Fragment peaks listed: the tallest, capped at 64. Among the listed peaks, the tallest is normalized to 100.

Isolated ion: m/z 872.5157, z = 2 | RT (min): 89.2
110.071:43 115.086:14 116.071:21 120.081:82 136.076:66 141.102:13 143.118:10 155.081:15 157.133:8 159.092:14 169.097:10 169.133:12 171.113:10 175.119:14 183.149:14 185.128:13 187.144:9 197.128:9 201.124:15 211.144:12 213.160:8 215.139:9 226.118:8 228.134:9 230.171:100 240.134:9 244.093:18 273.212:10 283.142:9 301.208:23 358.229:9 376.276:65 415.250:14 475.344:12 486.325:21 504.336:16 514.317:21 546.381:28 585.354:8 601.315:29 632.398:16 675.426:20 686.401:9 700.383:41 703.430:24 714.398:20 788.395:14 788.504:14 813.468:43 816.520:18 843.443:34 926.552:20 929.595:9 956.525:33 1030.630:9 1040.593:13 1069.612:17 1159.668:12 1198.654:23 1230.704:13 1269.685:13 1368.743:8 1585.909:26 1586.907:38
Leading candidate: [+229.1629]-AGGVAEEIIEAVK[+229.1629] - very strong
Mods: a TMT 6/10/11-plex tag on the N-terminus and a TMT 6/10/11-plex tag on K13
Chemical formula: C72[13C]8H136N16[15N]2O24
Calculated mass: 1743.0184 Da
Precursor mass error: -0.9 ppm
Explained intensity: 41%
Bonds covered: 12 of 12
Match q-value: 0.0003
Protein match: Diadenylate cyclase (dacA, Q31RM4)
Position in protein: 119-131
Species: Synechococcus elongatus
Residues whose order the peaks leave open: none
Marked peaks: int. GVA 228.13, tag ion 230.17, a1 273.21, b1 301.21, b2 358.23, y1 376.28, b3 415.25, y2 475.34, a4 486.33, b4 514.32, y3 546.38, b5 585.35, y4 675.43, a6 686.40, b6 714.40, y5 788.50, b7 843.44, b8 956.53, y7 1030.63, b9 1069.61, y8 1159.67, b10 1198.65, y9 1230.70, b11 1269.69, b12 1368.74

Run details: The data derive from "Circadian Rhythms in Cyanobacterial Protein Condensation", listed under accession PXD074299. Sample from Synechococcus elongatus PCC 7942 = FACHB-805. Recorded for this sample: strain: PCC 7942; time: dawn; extract: insoluble pellet fraction. Protein cleavage by trypsin. MS/MS on Orbitrap Fusion Lumos, fragmentation by HCD.